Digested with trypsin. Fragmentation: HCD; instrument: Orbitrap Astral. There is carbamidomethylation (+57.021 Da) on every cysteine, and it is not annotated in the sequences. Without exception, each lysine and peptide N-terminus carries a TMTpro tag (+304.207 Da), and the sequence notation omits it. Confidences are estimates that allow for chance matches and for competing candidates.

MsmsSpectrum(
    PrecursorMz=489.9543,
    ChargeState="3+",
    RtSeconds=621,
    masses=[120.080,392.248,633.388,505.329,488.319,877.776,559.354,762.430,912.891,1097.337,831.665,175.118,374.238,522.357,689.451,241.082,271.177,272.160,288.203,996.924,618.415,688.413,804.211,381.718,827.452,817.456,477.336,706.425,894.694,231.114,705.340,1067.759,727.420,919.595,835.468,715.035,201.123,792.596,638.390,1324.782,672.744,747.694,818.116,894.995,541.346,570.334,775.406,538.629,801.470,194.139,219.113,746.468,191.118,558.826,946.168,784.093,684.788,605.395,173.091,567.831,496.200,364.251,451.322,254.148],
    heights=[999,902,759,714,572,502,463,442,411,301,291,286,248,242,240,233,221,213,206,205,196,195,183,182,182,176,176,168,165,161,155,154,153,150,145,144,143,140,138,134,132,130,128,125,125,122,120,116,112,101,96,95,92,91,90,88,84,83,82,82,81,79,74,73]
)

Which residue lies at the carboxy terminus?
Residue: arginine (R).

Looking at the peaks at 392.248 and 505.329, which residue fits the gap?
For a gap of 113.081, the match is leucine or isoleucine (L/I), with residue mass 113.084.

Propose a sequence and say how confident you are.
SLQEFATVLR
ID confidence: high

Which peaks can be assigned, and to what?
ion	m/z
imm. F	120.08
int. AT	173.09
y1+	175.12
int. FA-CO	191.12
y3++	194.14
int. TV	201.12
int. FA	219.11
int. ATV-H2O	254.15
y2-NH3+	271.18
int. ATV	272.16
y2+	288.20
a1+	364.25
b1+	392.25
a2+	477.34
y4+	488.32
b2+	505.33
y5-H2O+	541.35
y5+	559.35
a3+	605.40
b3+	633.39
y6-H2O+	688.41
y6+	706.43
b4+	762.43
y7-H2O+	817.46
y7+	835.47

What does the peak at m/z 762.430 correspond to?
The ion observed at m/z 762.430 is b4+. It represents the first 4 residues (SLQE), charge 1+.

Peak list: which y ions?
y1, y2, y3, y4, y5, y6 and y7.

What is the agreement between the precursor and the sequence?
Using the theoretical m/z of 489.9545, one obtains an error of -0.5 ppm.

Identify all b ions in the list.
b1, b2, b3 and b4.